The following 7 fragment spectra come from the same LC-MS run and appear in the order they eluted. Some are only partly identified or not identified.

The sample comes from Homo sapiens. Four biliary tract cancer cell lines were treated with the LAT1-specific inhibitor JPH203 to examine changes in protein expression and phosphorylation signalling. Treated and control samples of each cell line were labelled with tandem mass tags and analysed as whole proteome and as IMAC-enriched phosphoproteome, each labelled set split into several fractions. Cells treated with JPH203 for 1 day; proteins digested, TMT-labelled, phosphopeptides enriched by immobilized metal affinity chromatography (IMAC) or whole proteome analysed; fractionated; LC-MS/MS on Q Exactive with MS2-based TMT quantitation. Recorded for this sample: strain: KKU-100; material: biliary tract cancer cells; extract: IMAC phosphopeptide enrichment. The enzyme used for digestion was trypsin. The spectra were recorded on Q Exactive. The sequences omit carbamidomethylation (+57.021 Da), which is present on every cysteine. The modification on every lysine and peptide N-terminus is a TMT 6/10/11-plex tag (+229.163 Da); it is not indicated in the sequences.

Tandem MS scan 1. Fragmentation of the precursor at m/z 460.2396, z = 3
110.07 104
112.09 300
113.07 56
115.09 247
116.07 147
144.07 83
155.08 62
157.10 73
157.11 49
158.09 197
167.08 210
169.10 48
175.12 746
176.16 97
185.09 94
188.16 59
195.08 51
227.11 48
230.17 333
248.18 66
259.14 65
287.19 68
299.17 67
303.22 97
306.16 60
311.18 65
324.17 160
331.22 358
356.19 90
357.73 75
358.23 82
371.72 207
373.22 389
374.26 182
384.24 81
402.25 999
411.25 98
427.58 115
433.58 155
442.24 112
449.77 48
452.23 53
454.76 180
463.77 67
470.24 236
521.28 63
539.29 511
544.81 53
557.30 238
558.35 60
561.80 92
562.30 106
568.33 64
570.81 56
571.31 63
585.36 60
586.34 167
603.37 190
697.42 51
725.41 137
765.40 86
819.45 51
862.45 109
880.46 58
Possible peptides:
#1 TAPSRPS[Phospho]PTR: near certain
Chemical formula: C52[13C]4H97N17[15N]O20P
Share of listed intensity explained: 62%
Bond coverage: 6 of 9
Ion assignments:
110.07 104 n/a
112.09 300 imm R-NH3
113.07 56 n/a
115.09 247 n/a
116.07 147 n/a
144.07 83 n/a
155.08 62 n/a
157.10 73 int(PS-CO)
157.11 49 y1-H2O
158.09 197 y1-NH3
167.08 210 int(PS-H2O)
169.10 48 int(AP)
175.12 746 y1
176.16 97 n/a
185.09 94 int(PS)
188.16 59 n/a
195.08 51 n/a
227.11 48 n/a
230.17 333 whole tag
248.18 66 n/a
259.14 65 y2-NH3
287.19 68 n/a
299.17 67 n/a
303.22 97 a1
306.16 60 n/a
311.18 65 n/a
324.17 160 n/a
331.22 358 b1
356.19 90 y3-NH3
357.73 75 n/a
358.23 82 n/a
371.72 207 b5++
373.22 389 y3
374.26 182 a2
384.24 81 b2-H2O
402.25 999 b2
411.25 98 n/a
427.58 115 precursor-H3PO4+++
433.58 155 n/a
442.24 112 y4-H3PO4
449.77 48 n/a
452.23 53 n/a
454.76 180 b7-H3PO4++
463.77 67 n/a
470.24 236 n/a
521.28 63 n/a
539.29 511 y5-H3PO4
544.81 53 n/a
557.30 238 n/a
558.35 60 a4
561.80 92 n/a
562.30 106 n/a
568.33 64 b4-H2O
570.81 56 n/a
571.31 63 n/a
585.36 60 n/a
586.34 167 b4
603.37 190 n/a
697.42 51 n/a
725.41 137 b5-NH3
765.40 86 n/a
819.45 51 n/a
862.45 109 n/a
880.46 58 n/a

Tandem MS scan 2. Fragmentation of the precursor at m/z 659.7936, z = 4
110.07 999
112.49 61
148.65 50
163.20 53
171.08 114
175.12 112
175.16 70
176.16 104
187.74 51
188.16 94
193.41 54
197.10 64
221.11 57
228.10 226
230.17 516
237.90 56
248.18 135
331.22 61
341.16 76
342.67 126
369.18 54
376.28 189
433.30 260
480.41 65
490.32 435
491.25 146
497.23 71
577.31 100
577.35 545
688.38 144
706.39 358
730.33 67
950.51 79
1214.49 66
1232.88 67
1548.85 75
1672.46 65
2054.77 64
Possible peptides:
#1 TCS[Phospho]SM[Oxidation]TSHGSSHTSGVESGGK via the M+1 peak: long shot
#2 TCSS[Phospho]M[Oxidation]TSHGSSHTSGVESGGK via the M+1 peak: long shot
#3 TCSSM[Oxidation]TS[Phospho]HGSSHTSGVESGGK via the M+1 peak: long shot
#4 TCSSM[Oxidation]TSHGSS[Phospho]HTSGVESGGK via the M+1 peak: long shot
Ion assignments (first sequence):
110.07 999 imm H
112.49 61 n/a
148.65 50 n/a
163.20 53 n/a
171.08 114 n/a
175.12 112 n/a
175.16 70 n/a
176.16 104 n/a
187.74 51 n/a
188.16 94 n/a
193.41 54 n/a
197.10 64 n/a
221.11 57 n/a
228.10 226 n/a
230.17 516 whole tag
237.90 56 n/a
248.18 135 n/a
331.22 61 b1
341.16 76 n/a
342.67 126 n/a
369.18 54 n/a
376.28 189 y1
433.30 260 y2
480.41 65 n/a
490.32 435 y3
491.25 146 b2
497.23 71 n/a
577.31 100 n/a
577.35 545 y4
688.38 144 y5-H2O
706.39 358 y5
730.33 67 n/a
950.51 79 n/a
1214.49 66 n/a
1232.88 67 n/a
1548.85 75 n/a
1672.46 65 n/a
2054.77 64 n/a

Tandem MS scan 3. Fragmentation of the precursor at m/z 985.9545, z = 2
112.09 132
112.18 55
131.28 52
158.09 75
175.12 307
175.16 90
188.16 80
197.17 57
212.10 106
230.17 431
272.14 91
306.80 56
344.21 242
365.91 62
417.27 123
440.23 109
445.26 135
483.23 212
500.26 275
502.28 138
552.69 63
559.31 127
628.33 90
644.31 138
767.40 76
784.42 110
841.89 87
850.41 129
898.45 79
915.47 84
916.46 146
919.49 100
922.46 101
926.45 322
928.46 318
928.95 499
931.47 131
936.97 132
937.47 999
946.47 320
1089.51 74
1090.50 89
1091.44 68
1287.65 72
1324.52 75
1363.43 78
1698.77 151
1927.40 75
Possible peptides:
#1 NTGGS[Phospho]RYPGQGSPGGNR: near certain
Chemical formula: C74[13C]4H125N27[15N]O30P
Share of listed intensity explained: 43%
Bond coverage: 9 of 16
Ion assignments:
112.09 132 imm R-NH3
112.18 55 n/a
131.28 52 n/a
158.09 75 y1-NH3
175.12 307 y1
175.16 90 n/a
188.16 80 n/a
197.17 57 n/a
212.10 106 int(PGG)
230.17 431 whole tag
272.14 91 y2-NH3
306.80 56 n/a
344.21 242 b1
365.91 62 n/a
417.27 123 a2
440.23 109 n/a
445.26 135 b2
483.23 212 y5-NH3
500.26 275 y5
502.28 138 b3
552.69 63 n/a
559.31 127 b4
628.33 90 b5-H3PO4
644.31 138 y7
767.40 76 n/a
784.42 110 b6-H3PO4
841.89 87 n/a
850.41 129 n/a
898.45 79 n/a
915.47 84 n/a
916.46 146 n/a
919.49 100 n/a
922.46 101 n/a
926.45 322 y10
928.46 318 n/a
928.95 499 n/a
931.47 131 n/a
936.97 132 precursor-H3PO4++
937.47 999 n/a
946.47 320 n/a
1089.51 74 y11
1090.50 89 n/a
1091.44 68 n/a
1287.65 72 n/a
1324.52 75 n/a
1363.43 78 n/a
1698.77 151 n/a
1927.40 75 n/a

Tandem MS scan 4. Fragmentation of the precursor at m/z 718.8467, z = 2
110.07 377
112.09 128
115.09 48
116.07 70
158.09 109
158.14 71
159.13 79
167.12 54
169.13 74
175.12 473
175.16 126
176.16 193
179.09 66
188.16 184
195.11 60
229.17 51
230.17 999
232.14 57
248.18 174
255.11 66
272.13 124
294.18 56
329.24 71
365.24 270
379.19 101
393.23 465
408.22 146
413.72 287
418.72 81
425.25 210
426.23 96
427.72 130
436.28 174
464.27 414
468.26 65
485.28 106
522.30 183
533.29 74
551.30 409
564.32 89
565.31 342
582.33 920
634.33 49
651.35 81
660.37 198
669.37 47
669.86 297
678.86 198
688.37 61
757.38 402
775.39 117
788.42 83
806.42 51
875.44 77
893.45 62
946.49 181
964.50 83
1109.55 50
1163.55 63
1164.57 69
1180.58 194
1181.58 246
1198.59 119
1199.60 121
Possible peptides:
#1 YASHS[Phospho]PPVNR: near certain
Chemical formula: C57[13C]4H95N17[15N]O20P
Share of listed intensity explained: 66%
Bond coverage: 7 of 9
Ion assignments:
110.07 377 imm H
112.09 128 imm R-NH3
115.09 48 n/a
116.07 70 n/a
158.09 109 y1-NH3
158.14 71 n/a
159.13 79 n/a
167.12 54 int(PP-CO)
169.13 74 n/a
175.12 473 y1
175.16 126 n/a
176.16 193 n/a
179.09 66 n/a
188.16 184 n/a
195.11 60 int(PP)
229.17 51 n/a
230.17 999 whole tag
232.14 57 n/a
248.18 174 n/a
255.11 66 n/a
272.13 124 y2-NH3
294.18 56 int(PPV)
329.24 71 n/a
365.24 270 a1
379.19 101 b5-H3PO4++
393.23 465 b1
408.22 146 int(PPVN)
413.72 287 n/a
418.72 81 n/a
425.25 210 n/a
426.23 96 n/a
427.72 130 b6-H3PO4++
436.28 174 a2
464.27 414 b2
468.26 65 y4-NH3
485.28 106 y4
522.30 183 n/a
533.29 74 b3-H2O
551.30 409 b3
564.32 89 n/a
565.31 342 y5-NH3
582.33 920 y5
634.33 49 n/a
651.35 81 y6-H3PO4
660.37 198 a4
669.37 47 n/a
669.86 297 precursor-H3PO4++
678.86 198 n/a
688.37 61 b4
757.38 402 b5-H3PO4
775.39 117 n/a
788.42 83 y7-H3PO4
806.42 51 n/a
875.44 77 y8-H3PO4
893.45 62 n/a
946.49 181 y9-H3PO4
964.50 83 n/a
1109.55 50 n/a
1163.55 63 n/a
1164.57 69 n/a
1180.58 194 n/a
1181.58 246 n/a
1198.59 119 n/a
1199.60 121 n/a

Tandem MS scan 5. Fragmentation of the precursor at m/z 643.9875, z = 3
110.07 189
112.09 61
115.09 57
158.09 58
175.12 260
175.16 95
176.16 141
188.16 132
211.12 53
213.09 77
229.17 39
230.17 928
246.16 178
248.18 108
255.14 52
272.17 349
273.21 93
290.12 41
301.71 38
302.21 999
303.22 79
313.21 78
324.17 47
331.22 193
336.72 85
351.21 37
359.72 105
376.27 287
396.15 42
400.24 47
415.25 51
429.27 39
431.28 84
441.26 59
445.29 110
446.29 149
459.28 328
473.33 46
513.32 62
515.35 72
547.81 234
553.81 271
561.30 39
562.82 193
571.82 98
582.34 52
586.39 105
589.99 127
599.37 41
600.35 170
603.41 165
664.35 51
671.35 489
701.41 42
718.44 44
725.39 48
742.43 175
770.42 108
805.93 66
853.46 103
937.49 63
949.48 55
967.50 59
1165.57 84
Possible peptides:
#1 TQPDVM[Oxidation]S[Phospho]QN[Deamidated]ARK: very likely
Chemical formula: C71[13C]8H135N20[15N]2O29PS
Share of listed intensity explained: 51%
Bond coverage: 7 of 11
Ion assignments:
110.07 189 n/a
112.09 61 imm R-NH3
115.09 57 n/a
158.09 58 n/a
175.12 260 n/a
175.16 95 n/a
176.16 141 n/a
188.16 132 n/a
211.12 53 n/a
213.09 77 n/a
229.17 39 n/a
230.17 928 whole tag
246.16 178 n/a
248.18 108 n/a
255.14 52 n/a
272.17 349 n/a
273.21 93 n/a
290.12 41 n/a
301.71 38 n/a
302.21 999 y3++
303.22 79 a1
313.21 78 n/a
324.17 47 n/a
331.22 193 b1
336.72 85 n/a
351.21 37 y4-NH3++
359.72 105 y4++
376.27 287 y1
396.15 42 n/a
400.24 47 n/a
415.25 51 n/a
429.27 39 n/a
431.28 84 a2
441.26 59 b2-H2O
445.29 110 n/a
446.29 149 n/a
459.28 328 b2
473.33 46 n/a
513.32 62 n/a
515.35 72 y2-NH3
547.81 234 n/a
553.81 271 n/a
561.30 39 n/a
562.82 193 n/a
571.82 98 n/a
582.34 52 n/a
586.39 105 y3-NH3
589.99 127 n/a
599.37 41 n/a
600.35 170 n/a
603.41 165 y3
664.35 51 n/a
671.35 489 b4
701.41 42 y4-NH3
718.44 44 y4
725.39 48 n/a
742.43 175 a5
770.42 108 b5
805.93 66 n/a
853.46 103 b6-CH4SO
937.49 63 n/a
949.48 55 n/a
967.50 59 n/a
1165.57 84 n/a

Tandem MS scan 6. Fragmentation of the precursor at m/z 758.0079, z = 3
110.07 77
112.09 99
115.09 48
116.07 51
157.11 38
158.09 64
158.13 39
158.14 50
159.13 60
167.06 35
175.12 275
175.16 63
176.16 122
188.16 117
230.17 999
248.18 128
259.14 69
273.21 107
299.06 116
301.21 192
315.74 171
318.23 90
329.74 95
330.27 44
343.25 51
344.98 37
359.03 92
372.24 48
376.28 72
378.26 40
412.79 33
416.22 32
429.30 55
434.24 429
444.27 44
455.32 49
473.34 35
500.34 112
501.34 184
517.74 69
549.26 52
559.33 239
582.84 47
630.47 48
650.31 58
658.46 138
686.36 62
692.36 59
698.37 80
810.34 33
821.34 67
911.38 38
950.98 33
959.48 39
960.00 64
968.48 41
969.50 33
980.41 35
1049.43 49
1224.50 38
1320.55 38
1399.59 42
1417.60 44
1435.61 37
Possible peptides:
#1 AKPPSSS[Phospho]S[Phospho]TCTDSATR via the M+1 peak: long shot
#2 AKPPSS[Phospho]SS[Phospho]TCTDSATR via the M+1 peak: long shot
#3 AKPPS[Phospho]SSS[Phospho]TCTDSATR via the M+1 peak: long shot
#4 AKPPSS[Phospho]S[Phospho]STCTDSATR via the M+1 peak: long shot
Ion assignments (first sequence):
110.07 77 n/a
112.09 99 imm R-NH3
115.09 48 n/a
116.07 51 n/a
157.11 38 y1-H2O
158.09 64 y1-NH3
158.13 39 n/a
158.14 50 n/a
159.13 60 n/a
167.06 35 n/a
175.12 275 y1
175.16 63 n/a
176.16 122 n/a
188.16 117 n/a
230.17 999 whole tag
248.18 128 n/a
259.14 69 y2-NH3
273.21 107 a1
299.06 116 n/a
301.21 192 b1
315.74 171 n/a
318.23 90 n/a
329.74 95 b2++
330.27 44 n/a
343.25 51 n/a
344.98 37 n/a
359.03 92 n/a
372.24 48 n/a
376.28 72 n/a
378.26 40 b3++
412.79 33 n/a
416.22 32 y4-H2O
429.30 55 n/a
434.24 429 y4
444.27 44 n/a
455.32 49 n/a
473.34 35 n/a
500.34 112 n/a
501.34 184 n/a
517.74 69 n/a
549.26 52 y5
559.33 239 n/a
582.84 47 n/a
630.47 48 a2
650.31 58 y6
658.46 138 b2
686.36 62 n/a
692.36 59 n/a
698.37 80 n/a
810.34 33 y7
821.34 67 n/a
911.38 38 y8
950.98 33 n/a
959.48 39 n/a
960.00 64 n/a
968.48 41 n/a
969.50 33 n/a
980.41 35 y9-H3PO4
1049.43 49 n/a
1224.50 38 n/a
1320.55 38 n/a
1399.59 42 n/a
1417.60 44 n/a
1435.61 37 n/a

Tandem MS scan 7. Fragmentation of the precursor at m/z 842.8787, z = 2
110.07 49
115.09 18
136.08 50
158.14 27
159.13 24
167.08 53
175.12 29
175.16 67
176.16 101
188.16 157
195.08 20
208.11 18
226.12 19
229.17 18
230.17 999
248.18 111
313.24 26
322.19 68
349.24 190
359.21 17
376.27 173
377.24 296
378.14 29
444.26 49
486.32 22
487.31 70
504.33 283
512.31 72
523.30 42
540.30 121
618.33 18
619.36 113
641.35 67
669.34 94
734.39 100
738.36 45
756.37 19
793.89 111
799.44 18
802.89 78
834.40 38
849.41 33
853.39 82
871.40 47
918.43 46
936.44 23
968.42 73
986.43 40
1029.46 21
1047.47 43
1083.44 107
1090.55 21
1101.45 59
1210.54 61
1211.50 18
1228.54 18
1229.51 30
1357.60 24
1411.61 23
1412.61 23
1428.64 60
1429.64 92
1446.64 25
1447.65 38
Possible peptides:
#1 FYES[Phospho]DDDQK: near certain
Chemical formula: C65[13C]8H108N13[15N]2O28P
Share of listed intensity explained: 66%
Bond coverage: 8 of 8
Ion assignments:
110.07 49 n/a
115.09 18 n/a
136.08 50 imm Y
158.14 27 n/a
159.13 24 n/a
167.08 53 n/a
175.12 29 n/a
175.16 67 n/a
176.16 101 n/a
188.16 157 n/a
195.08 20 n/a
208.11 18 n/a
226.12 19 n/a
229.17 18 n/a
230.17 999 whole tag
248.18 111 n/a
313.24 26 n/a
322.19 68 n/a
349.24 190 a1
359.21 17 n/a
376.27 173 y1
377.24 296 b1
378.14 29 n/a
444.26 49 n/a
486.32 22 y2-H2O
487.31 70 y2-NH3
504.33 283 y2
512.31 72 a2
523.30 42 n/a
540.30 121 b2
618.33 18 n/a
619.36 113 y3
641.35 67 a3
669.34 94 b3
734.39 100 y4
738.36 45 b4-H3PO4
756.37 19 n/a
793.89 111 precursor-H3PO4++
799.44 18 n/a
802.89 78 n/a
834.40 38 n/a
849.41 33 y5
853.39 82 b5-H3PO4
871.40 47 n/a
918.43 46 y6-H3PO4
936.44 23 n/a
968.42 73 b6-H3PO4
986.43 40 n/a
1029.46 21 n/a
1047.47 43 y7-H3PO4
1083.44 107 b7-H3PO4
1090.55 21 n/a
1101.45 59 n/a
1210.54 61 y8-H3PO4
1211.50 18 b8-H3PO4
1228.54 18 n/a
1229.51 30 n/a
1357.60 24 n/a
1411.61 23 n/a
1412.61 23 n/a
1428.64 60 n/a
1429.64 92 n/a
1446.64 25 n/a
1447.65 38 n/a